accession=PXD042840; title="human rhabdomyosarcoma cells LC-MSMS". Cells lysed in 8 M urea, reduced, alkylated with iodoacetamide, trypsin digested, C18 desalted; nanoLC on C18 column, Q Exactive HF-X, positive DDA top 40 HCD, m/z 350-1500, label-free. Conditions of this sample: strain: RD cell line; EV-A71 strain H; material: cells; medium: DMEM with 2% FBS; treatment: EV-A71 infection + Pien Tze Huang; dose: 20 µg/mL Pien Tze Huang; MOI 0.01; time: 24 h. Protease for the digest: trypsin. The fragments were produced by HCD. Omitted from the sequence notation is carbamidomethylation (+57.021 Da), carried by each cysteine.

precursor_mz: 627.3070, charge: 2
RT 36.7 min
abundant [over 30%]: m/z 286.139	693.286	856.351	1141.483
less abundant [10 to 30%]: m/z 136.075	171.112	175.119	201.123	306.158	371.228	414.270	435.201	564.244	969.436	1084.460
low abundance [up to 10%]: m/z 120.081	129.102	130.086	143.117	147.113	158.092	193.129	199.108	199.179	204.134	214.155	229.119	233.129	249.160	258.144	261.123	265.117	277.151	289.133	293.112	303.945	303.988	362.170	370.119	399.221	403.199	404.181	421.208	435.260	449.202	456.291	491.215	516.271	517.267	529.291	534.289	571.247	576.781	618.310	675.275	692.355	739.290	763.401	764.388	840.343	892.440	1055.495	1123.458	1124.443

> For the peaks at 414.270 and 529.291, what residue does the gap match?
Delta = 115.021; match: aspartate (D) (residue mass 115.027).

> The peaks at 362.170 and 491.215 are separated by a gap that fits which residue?
gap=129.045; residue=glutamate (E); residue mass=129.043

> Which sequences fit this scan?
TPYEAYDPIGK (99%)

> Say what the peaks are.
y1 = 147.113 | y2 = 204.134 | y4 = 414.270 | y5 = 529.291 | y6 = 692.355 | y7 = 763.401 | y8 = 892.440 | y9 = 1055.495 | y10++ = 576.781 | b2 = 199.108 | b3 = 362.170 | b4 = 491.215 | b7 = 840.343 | y1-H2O = 129.102 | y1-NH3 = 130.086 | a2 = 171.112 | precursor-H2O++ = 618.310 | Imm-Y = 136.075
Probably co-isolated: LGDLYEEEMR, charge 2, m/z 627.79; its peaks: y1 = 175.119 | b3 = 286.139 | y2 = 306.158 | b4 = 399.221 | y3 = 435.201 | y4 = 564.244 | y5 = 693.286 | y6 = 856.351 | y7 = 969.436 | y8 = 1084.460 | y9 = 1141.483